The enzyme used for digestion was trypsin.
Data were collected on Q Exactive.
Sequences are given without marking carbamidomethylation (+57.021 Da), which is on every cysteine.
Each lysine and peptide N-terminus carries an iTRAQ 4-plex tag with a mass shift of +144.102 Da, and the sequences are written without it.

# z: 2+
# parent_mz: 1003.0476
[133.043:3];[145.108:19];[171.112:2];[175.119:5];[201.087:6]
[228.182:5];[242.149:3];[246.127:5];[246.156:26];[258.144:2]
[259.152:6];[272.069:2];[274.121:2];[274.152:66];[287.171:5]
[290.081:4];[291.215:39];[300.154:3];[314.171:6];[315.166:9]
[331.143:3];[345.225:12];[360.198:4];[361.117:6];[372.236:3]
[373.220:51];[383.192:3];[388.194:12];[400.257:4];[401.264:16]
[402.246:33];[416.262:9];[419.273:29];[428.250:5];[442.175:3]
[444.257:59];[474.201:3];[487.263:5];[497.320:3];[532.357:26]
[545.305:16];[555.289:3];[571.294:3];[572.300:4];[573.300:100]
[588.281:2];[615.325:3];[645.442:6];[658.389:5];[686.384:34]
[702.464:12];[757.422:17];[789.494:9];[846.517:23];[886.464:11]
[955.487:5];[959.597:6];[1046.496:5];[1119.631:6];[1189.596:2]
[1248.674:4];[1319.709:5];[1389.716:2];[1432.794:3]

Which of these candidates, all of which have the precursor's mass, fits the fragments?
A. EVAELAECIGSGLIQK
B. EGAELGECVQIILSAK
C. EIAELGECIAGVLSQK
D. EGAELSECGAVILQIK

A fits best.

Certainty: 99%
Labelled peaks:
mz,ion
133.04,immonium C(cam)
145.11,tag ion
171.11,internal VA
201.09,internal AE
242.15,internal IQ
246.13,internal CI-CO
246.16,a1
258.14,internal IGS
272.07,internal EC-H2O
274.12,internal CI
274.15,b1
290.08,internal EC
291.22,y1
300.15,internal VAE
314.17,internal AEL
315.17,internal IGSG
331.14,internal CIG
345.23,a2
361.12,internal AEC
373.22,b2
401.26,y2-H2O
402.25,y2-NH3
416.26,a3
419.27,y2
444.26,b3
474.20,internal LAEC
532.36,y3
545.31,a4
555.29,b4-H2O
573.30,b4
645.44,y4
658.39,a5
686.38,b5
702.46,y5
757.42,b6
789.49,y6
846.52,y7
886.46,b7
959.60,y8
1046.50,b8
1119.63,y9
1248.67,y10
1319.71,y11
1432.79,y12